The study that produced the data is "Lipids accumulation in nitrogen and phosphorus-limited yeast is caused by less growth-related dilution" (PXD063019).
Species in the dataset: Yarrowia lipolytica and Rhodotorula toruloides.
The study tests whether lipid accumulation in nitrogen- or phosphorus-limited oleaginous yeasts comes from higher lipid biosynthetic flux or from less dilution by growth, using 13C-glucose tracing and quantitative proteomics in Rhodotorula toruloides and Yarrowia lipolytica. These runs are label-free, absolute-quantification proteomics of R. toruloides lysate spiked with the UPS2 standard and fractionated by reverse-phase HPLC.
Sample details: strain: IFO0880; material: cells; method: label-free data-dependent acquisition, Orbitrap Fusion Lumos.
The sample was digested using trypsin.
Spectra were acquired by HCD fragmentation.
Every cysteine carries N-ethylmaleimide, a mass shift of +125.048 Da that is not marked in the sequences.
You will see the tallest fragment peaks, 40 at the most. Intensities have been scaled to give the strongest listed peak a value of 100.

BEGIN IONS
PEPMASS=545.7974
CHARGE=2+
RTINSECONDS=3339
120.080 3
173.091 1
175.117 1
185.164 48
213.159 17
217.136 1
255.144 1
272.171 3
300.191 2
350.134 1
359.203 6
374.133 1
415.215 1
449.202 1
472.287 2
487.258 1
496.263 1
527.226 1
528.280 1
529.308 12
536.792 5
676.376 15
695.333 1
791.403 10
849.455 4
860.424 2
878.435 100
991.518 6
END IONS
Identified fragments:
  175.117 y1+
  272.171 y2+
  359.203 y3+
  472.287 y4+
  529.308 y5+
  676.376 y6+
  791.403 y7+
  878.435 y8+
  991.518 y9+
  496.263 y9++
  213.159 b2+
  300.191 b3+
  415.215 b4+
  255.144 y2-NH3+
  860.424 y8-H2O+
  487.258 y9-H2O++
  185.164 a2+
  536.792 prec-H2O++
  350.134 internal SDF
  120.080 immonium F
Top hit: VISDFGLSPR, very strong
PTMs: none | Formula: C49H79N13O15 | Calculated monoisotopic mass: 1089.5819 Da | Precursor error: -1.5 ppm | Intensity explained: 95% | Observed mass: 1089.580 Da | Residues the ladder does not order: none